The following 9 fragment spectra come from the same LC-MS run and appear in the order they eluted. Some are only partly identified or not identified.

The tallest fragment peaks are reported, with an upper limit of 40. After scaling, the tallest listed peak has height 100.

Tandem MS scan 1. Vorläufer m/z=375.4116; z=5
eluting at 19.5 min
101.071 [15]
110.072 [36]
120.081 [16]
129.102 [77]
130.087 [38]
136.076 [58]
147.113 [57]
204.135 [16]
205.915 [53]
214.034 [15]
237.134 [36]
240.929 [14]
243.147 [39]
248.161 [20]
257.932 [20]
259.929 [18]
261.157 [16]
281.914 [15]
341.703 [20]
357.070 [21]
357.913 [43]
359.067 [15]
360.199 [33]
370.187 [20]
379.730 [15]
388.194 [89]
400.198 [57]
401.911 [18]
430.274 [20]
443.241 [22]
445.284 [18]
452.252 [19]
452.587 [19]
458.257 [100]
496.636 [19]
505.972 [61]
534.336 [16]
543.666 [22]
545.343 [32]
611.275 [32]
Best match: RGSSLPARHQTHGSLLR (confidence 90%)
Elemental formula: C78H133N31O23; Intensity explained: 27%; Precursor neutral mass: 1872.022 Da
Annotated peaks:
y12+++	458.257
b4	388.194
immonium H	110.072
a4	360.199
y5	545.343
y6++	341.703
b4-H2O	370.187
immonium Q	101.071

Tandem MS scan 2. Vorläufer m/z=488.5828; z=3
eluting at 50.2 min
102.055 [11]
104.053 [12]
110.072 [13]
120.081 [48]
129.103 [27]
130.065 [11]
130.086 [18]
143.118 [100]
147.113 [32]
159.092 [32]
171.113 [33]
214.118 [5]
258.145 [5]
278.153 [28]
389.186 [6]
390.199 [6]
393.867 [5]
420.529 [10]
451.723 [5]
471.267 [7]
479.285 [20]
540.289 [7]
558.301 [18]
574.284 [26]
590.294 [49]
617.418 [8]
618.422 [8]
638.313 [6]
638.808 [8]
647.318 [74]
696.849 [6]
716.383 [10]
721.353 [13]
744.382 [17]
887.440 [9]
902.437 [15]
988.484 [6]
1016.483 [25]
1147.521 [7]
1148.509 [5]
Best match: AVNPSRGVFEEMK (confidence 90%)
Elemental formula: C63H102N18O20S; Intensity explained: 62%; Precursor neutral mass: 1462.727 Da
Annotated peaks:
a2	143.118
y11++	647.318
y10++	590.294
immonium F	120.081
b2	171.113
y1	147.113
y2	278.153
y1-H2O	129.103
y1-NH3	130.086
immonium M	104.053
immonium E	102.055
y11-NH3++	638.808
y12++	696.849
y3-H2O	389.186
y11-H2O++	638.313
y10+++	393.867
internal-VN	214.118
Likely interfering peptide: NRTVSWFSPNEK, 3+, precursor 488.91. Ions: y3 390.199, b4 471.267, b5 558.301, y5 574.284, y6 721.353, b6 744.382

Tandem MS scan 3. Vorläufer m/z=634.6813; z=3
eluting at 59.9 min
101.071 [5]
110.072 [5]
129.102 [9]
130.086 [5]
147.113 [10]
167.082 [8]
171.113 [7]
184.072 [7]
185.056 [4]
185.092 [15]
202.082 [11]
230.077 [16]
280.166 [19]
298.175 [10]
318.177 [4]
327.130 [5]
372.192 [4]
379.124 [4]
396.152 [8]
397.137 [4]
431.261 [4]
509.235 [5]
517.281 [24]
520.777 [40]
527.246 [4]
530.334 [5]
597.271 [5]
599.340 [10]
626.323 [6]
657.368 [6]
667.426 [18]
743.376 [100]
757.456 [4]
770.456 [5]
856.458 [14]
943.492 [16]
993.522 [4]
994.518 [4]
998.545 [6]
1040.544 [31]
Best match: VSRQSVLCGSQNIVLNGK (confidence 90%)
Elemental formula: C79H140N26O26S; Intensity explained: 12%; Precursor neutral mass: 1901.022 Da
Annotated peaks:
y1	147.113
y1-H2O	129.102
b6	657.368
y5	530.334
immonium Q	101.071
y1-NH3	130.086
b7	770.456
y7	757.456
y3	318.177
y4	431.261
Likely interfering peptide: NDPSLPEPACVK, 2+, precursor 635.31. Ions: b2 230.077, b3 327.130, y5 517.281, b5 527.246, y7 743.376, y8 856.458, y9 943.492, y10 1040.544

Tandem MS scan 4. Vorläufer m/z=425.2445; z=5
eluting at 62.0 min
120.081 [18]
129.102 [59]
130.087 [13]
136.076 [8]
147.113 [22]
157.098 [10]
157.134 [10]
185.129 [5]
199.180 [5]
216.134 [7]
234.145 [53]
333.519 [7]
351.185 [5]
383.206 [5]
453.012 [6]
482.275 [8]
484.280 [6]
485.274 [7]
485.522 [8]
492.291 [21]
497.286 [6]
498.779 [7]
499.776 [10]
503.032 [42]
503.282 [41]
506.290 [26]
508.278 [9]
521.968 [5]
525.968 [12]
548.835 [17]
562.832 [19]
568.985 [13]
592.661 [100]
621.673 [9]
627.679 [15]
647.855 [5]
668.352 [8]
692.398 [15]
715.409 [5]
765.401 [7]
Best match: LAELRRNGTLPWLRPDSK (confidence 90%)
Elemental formula: C94H156N30O26; Intensity explained: 39%; Precursor neutral mass: 2121.186 Da
Annotated peaks:
y1-H2O	129.102
y2	234.145
b9++	506.290
y1	147.113
b10++	562.832
y1-NH3	130.087
a2	157.134
y8++	499.776
internal-LRPD	482.275
y2-H2O	216.134
internal-PWLRPD	765.401
y8+++	333.519
b9-H2O++	497.286
b2	185.129
y6	715.409

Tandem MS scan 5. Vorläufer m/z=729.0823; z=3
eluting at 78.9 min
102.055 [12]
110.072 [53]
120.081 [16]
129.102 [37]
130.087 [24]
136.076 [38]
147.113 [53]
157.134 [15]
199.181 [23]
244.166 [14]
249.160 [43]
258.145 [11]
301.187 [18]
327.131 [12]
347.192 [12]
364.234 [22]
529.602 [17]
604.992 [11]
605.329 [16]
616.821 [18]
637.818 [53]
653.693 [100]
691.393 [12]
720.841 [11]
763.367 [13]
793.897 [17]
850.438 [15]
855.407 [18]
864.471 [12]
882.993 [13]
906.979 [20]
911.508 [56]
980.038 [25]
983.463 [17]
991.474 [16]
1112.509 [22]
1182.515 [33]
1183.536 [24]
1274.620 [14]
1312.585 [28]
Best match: ILHGGMIDRQGLLHVGDIIK (confidence 90%)
Elemental formula: C97H165N29O26S; Intensity explained: 43%; Precursor neutral mass: 2184.225 Da
Annotated peaks:
y18+++	653.693
y17++	911.508
immonium H	110.072
y1	147.113
y1-H2O	129.102
y18++	980.038
y1-NH3	130.087
a2	199.181
b3	364.234
b17++	906.979
y16++	882.993

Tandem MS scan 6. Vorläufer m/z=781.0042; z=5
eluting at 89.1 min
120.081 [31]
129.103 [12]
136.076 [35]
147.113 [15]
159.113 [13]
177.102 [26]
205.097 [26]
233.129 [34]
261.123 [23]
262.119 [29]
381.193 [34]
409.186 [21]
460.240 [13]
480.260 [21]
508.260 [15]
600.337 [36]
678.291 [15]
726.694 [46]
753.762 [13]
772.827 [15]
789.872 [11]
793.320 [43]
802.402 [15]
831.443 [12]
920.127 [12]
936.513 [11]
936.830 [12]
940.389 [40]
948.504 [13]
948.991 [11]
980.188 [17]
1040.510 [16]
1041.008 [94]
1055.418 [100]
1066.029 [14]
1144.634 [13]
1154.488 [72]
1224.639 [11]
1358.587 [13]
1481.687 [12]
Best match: LTRSPFEIISPPASPPEMTGQRVPSAPGQESPVPDTK (confidence 60%)
Precursor neutral mass: 3899.985 Da
Annotated peaks:
immonium F	120.081
y1	147.113
y23+++	802.402
b10	1144.634
y4	460.240
y1-H2O	129.103
b7	831.443
b11-NH3	1224.639

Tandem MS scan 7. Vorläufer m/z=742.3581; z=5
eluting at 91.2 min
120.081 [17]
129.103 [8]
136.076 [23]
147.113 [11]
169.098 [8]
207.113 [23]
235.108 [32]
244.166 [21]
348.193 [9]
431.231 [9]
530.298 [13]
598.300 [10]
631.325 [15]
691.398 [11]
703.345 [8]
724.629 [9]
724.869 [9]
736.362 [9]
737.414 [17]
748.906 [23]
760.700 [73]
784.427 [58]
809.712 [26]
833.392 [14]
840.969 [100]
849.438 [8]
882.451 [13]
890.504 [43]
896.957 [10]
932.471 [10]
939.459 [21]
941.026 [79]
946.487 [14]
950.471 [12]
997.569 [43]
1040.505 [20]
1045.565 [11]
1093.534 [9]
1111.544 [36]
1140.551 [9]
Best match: ADRAGVLAGHDNRVSCLGVTDDGM[+15.9949]AVATGSWDSFLK (confidence 90%)
Elemental formula: C156H247N47O54S2; Intensity explained: 35%; Precursor neutral mass: 3706.754 Da
Annotated peaks:
b23+++	760.700
y10	1111.544
b24+++	809.712
y8	939.459
y9	1040.505
immonium F	120.081
b19+++	631.325
b25+++	833.392
b19++	946.487
y1	147.113
b18+++	598.300
b18++	896.957
internal-SFL	348.193
y10-H2O	1093.534
b23++	1140.551
b21+++	703.345
y1-H2O	129.103

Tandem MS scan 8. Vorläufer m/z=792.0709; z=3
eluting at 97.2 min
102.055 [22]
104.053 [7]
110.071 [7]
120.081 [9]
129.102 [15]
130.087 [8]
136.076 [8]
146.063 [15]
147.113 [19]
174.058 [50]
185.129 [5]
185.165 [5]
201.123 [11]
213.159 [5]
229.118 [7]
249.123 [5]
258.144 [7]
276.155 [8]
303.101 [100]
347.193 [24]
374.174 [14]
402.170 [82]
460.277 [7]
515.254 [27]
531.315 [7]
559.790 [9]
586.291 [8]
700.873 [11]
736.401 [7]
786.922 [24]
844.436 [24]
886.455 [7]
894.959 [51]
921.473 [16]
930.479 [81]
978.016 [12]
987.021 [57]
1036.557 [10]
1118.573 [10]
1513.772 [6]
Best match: [+42.0106]-MEVLATDTASQQERLQAIAEK (confidence 99%)
Elemental formula: C99H168N28O37S; Intensity explained: 92%; Precursor neutral mass: 2373.191 Da
Annotated peaks:
b2	303.101
b3	402.170
y17++	930.479
y18++	987.021
y16++	894.959
b1	174.058
b4	515.254
y3	347.193
y15++	844.436
y14++	786.922
immonium E	102.055
y1	147.113
y17-H2O++	921.473
a1	146.063
y1-H2O	129.102
a3	374.174
y18-H2O++	978.016
internal-EV-CO	201.123
y12++	700.873
y19++	1036.557
y2	276.155
y1-NH3	130.087
b5	586.291
y4	460.277
y13++	736.401
immonium M	104.053
y5	531.315
internal-EV	229.118
y2-H2O	258.144
internal-VL-CO	185.165
internal-LA	185.129
internal-VL	213.159

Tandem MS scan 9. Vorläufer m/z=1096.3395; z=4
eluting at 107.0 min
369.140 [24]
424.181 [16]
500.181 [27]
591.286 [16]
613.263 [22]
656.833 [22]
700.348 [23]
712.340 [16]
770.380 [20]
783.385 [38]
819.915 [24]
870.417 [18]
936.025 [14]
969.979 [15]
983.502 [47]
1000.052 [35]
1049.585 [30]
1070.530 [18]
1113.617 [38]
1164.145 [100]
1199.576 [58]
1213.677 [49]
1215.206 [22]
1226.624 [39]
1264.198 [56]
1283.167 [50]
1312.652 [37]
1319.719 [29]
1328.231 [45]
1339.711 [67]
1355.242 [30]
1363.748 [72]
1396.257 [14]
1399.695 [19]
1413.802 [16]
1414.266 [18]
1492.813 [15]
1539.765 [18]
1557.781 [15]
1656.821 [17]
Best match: [-17.0265]-QLERMAASLSELSGTVAQTVTQVQTTLASVQELLRQQQQK (confidence 90%)
Elemental formula: C185H317N55O65S; Intensity explained: 72%; Precursor neutral mass: 4381.329 Da
Annotated peaks:
y20++	1164.145
y24++	1363.748
b11	1199.576
y22++	1264.198
y21++	1213.677
b9	983.502
y23++	1328.231
y19++	1113.617
b7	783.385
b12	1312.652
y17++	1000.052
y18++	1049.585
y24-NH3++	1355.242
y23-NH3++	1319.719
b16-H2O++	819.915
b13++	700.348
b12++	656.833
b15-H2O++	770.380
b13	1399.695
b10	1070.530
b8	870.417
b15-H2O	1539.765
b16	1656.821
b11-H2O++	591.286
b6	712.340
b19-H2O++	969.979
y16++	936.025

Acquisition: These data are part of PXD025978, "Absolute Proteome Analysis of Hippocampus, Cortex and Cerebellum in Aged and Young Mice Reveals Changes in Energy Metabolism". Biological source: Mus musculus. Sample details: strain: C57BL/10J; extract: SDS lysate, MED FASP LysC and trypsin digest. Protease: trypsin. Instrument: Q Exactive HF, HCD.